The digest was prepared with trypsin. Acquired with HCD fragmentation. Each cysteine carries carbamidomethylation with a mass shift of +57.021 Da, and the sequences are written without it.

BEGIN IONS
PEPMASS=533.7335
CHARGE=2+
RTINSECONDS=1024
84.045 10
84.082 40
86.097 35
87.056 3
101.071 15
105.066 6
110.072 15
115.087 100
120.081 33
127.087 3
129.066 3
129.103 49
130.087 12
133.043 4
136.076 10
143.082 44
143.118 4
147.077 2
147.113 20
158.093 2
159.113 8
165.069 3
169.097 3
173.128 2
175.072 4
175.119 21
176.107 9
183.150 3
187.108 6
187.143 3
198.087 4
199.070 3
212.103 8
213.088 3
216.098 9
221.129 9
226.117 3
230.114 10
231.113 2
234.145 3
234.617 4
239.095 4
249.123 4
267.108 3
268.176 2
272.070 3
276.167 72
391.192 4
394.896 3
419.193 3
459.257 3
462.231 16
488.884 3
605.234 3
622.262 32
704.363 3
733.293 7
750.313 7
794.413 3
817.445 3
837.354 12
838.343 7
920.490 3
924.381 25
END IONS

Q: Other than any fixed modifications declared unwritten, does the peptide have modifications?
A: Yes. Modification(s): carbamylation on the N-terminus.

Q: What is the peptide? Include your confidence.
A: {"(+43.01)-VSSQCADTR": "high"}

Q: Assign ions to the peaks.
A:
mz,ion
175.119,y1+
276.167,y2+
391.192,y3+
462.231,y4+
622.262,y5+
750.313,y6+
837.354,y7+
924.381,y8+
143.082,b1+
230.114,b2+
605.234,b5+
158.093,y1-NH3+
733.293,y6-NH3+
212.103,b2-H2O+
115.087,a1+
147.077,internal SS-CO
175.072,internal SS
198.087,internal SQ-H2O
216.098,internal SQ
84.045,imm. Q-NH3
101.071,imm. Q
133.043,imm. C(cam)

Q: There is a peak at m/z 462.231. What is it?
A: Ion: y4+. m/z: 462.231. Corresponds to the last 4 residues (ADTR), charge 1+.

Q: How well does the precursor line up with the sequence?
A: Against the calculated m/z of 533.7327, the error is +1.4 ppm.